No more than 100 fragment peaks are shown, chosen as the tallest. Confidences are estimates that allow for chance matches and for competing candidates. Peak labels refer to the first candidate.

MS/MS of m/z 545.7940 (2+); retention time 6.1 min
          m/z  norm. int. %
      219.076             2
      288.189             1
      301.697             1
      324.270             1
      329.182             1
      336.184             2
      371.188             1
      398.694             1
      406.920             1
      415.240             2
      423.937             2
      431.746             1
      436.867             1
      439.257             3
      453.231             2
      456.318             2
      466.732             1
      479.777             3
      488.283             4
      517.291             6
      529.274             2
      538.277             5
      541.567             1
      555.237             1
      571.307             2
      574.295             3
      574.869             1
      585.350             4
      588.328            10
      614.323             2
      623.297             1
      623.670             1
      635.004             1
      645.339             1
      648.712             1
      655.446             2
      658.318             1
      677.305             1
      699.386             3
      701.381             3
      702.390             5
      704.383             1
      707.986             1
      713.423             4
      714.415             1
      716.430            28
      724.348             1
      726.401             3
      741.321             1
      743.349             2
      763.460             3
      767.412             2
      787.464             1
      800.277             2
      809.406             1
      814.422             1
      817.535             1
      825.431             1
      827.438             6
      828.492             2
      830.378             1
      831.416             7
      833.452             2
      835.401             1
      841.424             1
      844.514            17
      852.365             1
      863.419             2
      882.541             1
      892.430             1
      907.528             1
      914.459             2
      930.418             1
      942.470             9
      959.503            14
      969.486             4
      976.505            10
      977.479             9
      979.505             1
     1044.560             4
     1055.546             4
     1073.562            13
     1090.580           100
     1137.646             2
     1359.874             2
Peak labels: 219.076 -> a2, 329.182 -> int AKE, 371.188 -> y3-H2O, 456.318 -> int KKAK, 488.283 -> y8++, 517.291 -> y4, 571.307 -> y5-NH3, 574.295 -> b5, 588.328 -> y5, 699.386 -> y6-NH3, 702.390 -> b6, 716.430 -> y6, 844.514 -> y7, 942.470 -> b8-NH3, 1090.580 -> prec
Likeliest peptide: DMKKAKEQL
Confidence: 99%
Modified residues: none | Elemental formula: C46H83N13O15S | Calculated mass: 1089.5852 Da | Error: -10.8 ppm | Explained intensity: 53% | Cleavages seen: 6 of 8 | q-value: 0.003 | From protein: FUN14 domain-containing protein 2 (FUNDC2, Q9BWH2) | Precursor neutral mass: 1089.573 Da | Residues whose order the peaks leave open: E7-L9

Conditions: Source species: Homo sapiens. These peptides were analyzed without prior protease digestion. Source instrument: Bruker Daltonics timsTOF series.